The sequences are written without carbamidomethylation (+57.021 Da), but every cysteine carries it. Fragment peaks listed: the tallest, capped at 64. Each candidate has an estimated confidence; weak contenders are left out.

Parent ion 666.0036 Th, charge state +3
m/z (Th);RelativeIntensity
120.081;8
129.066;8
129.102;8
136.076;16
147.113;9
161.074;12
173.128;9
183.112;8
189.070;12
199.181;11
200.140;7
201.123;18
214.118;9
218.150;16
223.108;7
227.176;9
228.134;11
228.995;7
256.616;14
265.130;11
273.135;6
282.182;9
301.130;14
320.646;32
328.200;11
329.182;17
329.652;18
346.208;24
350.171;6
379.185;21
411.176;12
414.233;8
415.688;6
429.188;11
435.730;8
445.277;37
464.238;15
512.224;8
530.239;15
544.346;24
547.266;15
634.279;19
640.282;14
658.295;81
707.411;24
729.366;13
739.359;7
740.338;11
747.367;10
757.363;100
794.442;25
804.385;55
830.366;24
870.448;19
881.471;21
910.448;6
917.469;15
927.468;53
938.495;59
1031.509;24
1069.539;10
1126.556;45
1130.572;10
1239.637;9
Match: HYQTQVLGM(ox)GASYVVQAK [almost certain, 99%]
Chemical formula: C88H138N24O27S | Cleavages seen: 14 of 17 | Precursor neutral mass: 1994.989 Da | Order not shown by the fragments: H1-Y2, M9-A11
Fragment assignments:
ion	m/z
b6	757.363
b5	658.295
b8	927.468
y11	1126.556
y4	445.277
b5-H2O 2+	320.646
y7	794.442
y5	544.346
y3	346.208
y6	707.411
b6 2+	379.185
b7	870.448
b5 2+	329.652
y2-NH3	201.123
y3-NH3	329.182
imm Y	136.076
y2	218.150
b8 2+	464.238
b4	530.239
b2	301.130
b4-H2O 2+	256.616
b5-H2O	640.282
a6	729.366
b3-H2O	411.176
y3-H2O	328.200
b6-NH3	740.338
internal-QV	228.134
b3	429.188
y10	1069.539
y12	1239.637
y1	147.113
b7 2+	435.730
internal-GA	129.066
b4-H2O	512.224
y1-H2O	129.102
y2-H2O	200.140
b6-H2O	739.359
b8-NH3	910.448
internal-SYV	350.171
a2	273.135
Likely co-fragmented peptide: VTVNIGLGESGER (2+), giving b4 414.233, y6 634.279, y7 747.367, y8 804.385, y9 917.469, y10 1031.509

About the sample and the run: Conditions of this sample: organism: Metallosphaera javensis; material: whole cells; treatment: none (host monoculture). Enzymatic digestion was performed using trypsin. The instrument in this experiment was Orbitrap Exploris 480; ions were fragmented by HCD.